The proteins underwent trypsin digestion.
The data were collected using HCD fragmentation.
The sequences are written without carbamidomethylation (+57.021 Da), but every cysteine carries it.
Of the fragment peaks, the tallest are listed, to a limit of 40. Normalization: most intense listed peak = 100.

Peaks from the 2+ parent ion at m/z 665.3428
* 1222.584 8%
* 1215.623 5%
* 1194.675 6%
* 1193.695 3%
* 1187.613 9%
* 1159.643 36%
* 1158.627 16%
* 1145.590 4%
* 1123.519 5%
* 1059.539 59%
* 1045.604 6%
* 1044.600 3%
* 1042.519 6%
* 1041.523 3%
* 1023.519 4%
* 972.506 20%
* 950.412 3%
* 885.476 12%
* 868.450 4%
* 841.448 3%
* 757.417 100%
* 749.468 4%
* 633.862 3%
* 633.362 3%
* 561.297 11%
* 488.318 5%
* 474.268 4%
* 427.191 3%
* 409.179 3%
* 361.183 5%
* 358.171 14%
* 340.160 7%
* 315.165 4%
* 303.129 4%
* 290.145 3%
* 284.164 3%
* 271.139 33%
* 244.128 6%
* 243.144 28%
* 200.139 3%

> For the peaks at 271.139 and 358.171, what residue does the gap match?
Between the peaks lies a gap of 87.032, matching serine (S), for which the residue mass is 87.032.

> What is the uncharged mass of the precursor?
The value is 1328.671 Da, the product of (m/z − 1.00728) and 2.

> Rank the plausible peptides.
[+43.0058]-AGVSSQPVSLADR (prob. 99%)

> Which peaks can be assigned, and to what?
290.145 (y(2) +DR) | 361.183 (y(3) +A) | 474.268 (y(4) +L) | 561.297 (y(5) +S) | 757.417 (y(7) +PV) | 885.476 (y(8) +Q) | 972.506 (y(9) +S) | 1059.539 (y(10) +S) | 1215.623 (y(12) +GV) | 271.139 (b(3) +[+43.0058]-AGV) | 358.171 (b(4) +S) | 868.450 (y(8)-NH3) | 1041.523 (y(10)-H2O) | 1042.519 (y(10)-NH3) | 340.160 (b(4)-H2O) | 427.191 (b(5)-H2O) | 243.144 (a(3)) | 244.128 (int(GVS)) | 303.129 (int(SSQ))

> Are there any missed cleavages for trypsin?
None present.